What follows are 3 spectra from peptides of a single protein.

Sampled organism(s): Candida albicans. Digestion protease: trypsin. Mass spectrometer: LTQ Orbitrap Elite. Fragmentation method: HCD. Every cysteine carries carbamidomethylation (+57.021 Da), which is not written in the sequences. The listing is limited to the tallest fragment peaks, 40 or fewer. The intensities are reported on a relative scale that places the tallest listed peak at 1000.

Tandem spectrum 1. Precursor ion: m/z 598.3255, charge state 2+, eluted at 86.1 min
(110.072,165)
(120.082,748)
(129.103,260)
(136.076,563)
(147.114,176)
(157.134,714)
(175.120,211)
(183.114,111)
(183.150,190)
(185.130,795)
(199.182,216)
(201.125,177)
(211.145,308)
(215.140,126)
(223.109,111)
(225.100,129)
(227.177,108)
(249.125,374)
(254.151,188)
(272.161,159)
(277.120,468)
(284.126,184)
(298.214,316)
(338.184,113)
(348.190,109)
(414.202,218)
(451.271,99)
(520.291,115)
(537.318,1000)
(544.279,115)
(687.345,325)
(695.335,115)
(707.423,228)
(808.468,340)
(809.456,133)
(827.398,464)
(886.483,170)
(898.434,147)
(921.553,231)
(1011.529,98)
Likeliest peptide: ALLAPADSFYK
Probability correct: 0.99
Could also be: nothing close
Assignments: {"y1+ +K": 147.114, "y4+ +SFY": 544.279, "y7+ +PAD": 827.398, "y7++": 414.202, "y8+ +A": 898.434, "y9+ +L": 1011.529, "b2+ +AL": 185.130, "b3+ +L": 298.214, "y1-H2O+": 129.103, "a2+": 157.134, "internal-LL-CO": 199.182, "internal-LL": 227.177, "internal-PAD": 284.126, "Imm-F": 120.082, "Imm-Y": 136.076}

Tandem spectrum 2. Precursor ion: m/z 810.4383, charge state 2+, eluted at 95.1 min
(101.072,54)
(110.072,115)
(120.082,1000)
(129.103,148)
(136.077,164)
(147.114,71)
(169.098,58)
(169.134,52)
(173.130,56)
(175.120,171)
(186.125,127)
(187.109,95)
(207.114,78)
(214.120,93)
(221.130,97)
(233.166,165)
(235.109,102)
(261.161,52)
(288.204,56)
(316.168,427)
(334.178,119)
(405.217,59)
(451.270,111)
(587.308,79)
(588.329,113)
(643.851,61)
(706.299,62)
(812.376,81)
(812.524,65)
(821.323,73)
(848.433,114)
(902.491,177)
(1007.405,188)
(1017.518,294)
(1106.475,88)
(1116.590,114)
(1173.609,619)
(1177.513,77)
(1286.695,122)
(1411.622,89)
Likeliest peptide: VSFIGVDSNLHYIR
Probability correct: 0.99
Could also be: nothing close
Assignments: {"y1+ +R": 175.120, "y2+ +I": 288.204, "y3+ +Y": 451.270, "y4+ +H": 588.329, "y7+ +SNL": 902.491, "y8+ +D": 1017.518, "y9+ +V": 1116.590, "y10+ +G": 1173.609, "y10++": 587.308, "y11+ +I": 1286.695, "y11++": 643.851, "b2+ +VS": 187.109, "b3+ +F": 334.178, "b2-H2O+": 169.098, "b3-H2O+": 316.168, "internal-SF-CO": 207.114, "internal-FI-CO": 233.166, "internal-SF": 235.109, "internal-FI": 261.161, "internal-SFIG": 405.217, "Imm-H": 110.072, "Imm-F": 120.082, "Imm-Y": 136.077}

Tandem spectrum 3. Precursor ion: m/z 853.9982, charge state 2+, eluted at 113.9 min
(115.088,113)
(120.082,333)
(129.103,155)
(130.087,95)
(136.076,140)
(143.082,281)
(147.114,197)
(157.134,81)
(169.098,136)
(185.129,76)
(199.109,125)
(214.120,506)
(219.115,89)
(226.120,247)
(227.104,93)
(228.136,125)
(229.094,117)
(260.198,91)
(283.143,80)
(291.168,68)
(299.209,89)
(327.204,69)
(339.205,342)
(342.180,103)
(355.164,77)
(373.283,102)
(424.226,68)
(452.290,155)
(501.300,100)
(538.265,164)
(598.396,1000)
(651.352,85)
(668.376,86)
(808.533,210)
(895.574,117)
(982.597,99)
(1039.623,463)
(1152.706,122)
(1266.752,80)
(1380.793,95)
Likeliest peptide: AAALNNLGSSPIPQLIK
Probability correct: 0.99
Could also be: nothing close
Assignments: {"y1+ +K": 147.114, "y2+ +I": 260.198, "y3+ +L": 373.283, "y5+ +PQ": 598.396, "y7+ +PI": 808.533, "y8+ +S": 895.574, "y9+ +S": 982.597, "y10+ +G": 1039.623, "y11+ +L": 1152.706, "y12+ +N": 1266.752, "y13+ +N": 1380.793, "b2+ +AA": 143.082, "b3+ +A": 214.120, "b4+ +L": 327.204, "b7+ +NNL": 668.376, "y1-H2O+": 129.103, "y1-NH3+": 130.087, "b5-NH3+": 424.226, "b6-NH3+": 538.265, "b7-NH3+": 651.352, "a2+": 115.088, "a4+": 299.209, "internal-AL-CO": 157.134, "internal-AL": 185.129, "internal-PQ": 226.120, "internal-LN": 228.136, "internal-NN": 229.094, "internal-IPQ": 339.205, "internal-LNN": 342.180, "internal-IPQL": 452.290}

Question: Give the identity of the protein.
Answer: Protein transport protein SEC24 (SEC24, Q5AQ76).

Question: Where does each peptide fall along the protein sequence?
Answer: VSFIGVDSNLHYIR (346-359), ALLAPADSFYK (468-478), AAALNNLGSSPIPQLIK (728-744).

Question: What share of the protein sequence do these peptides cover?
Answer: Covered residues: 42/928 (5%).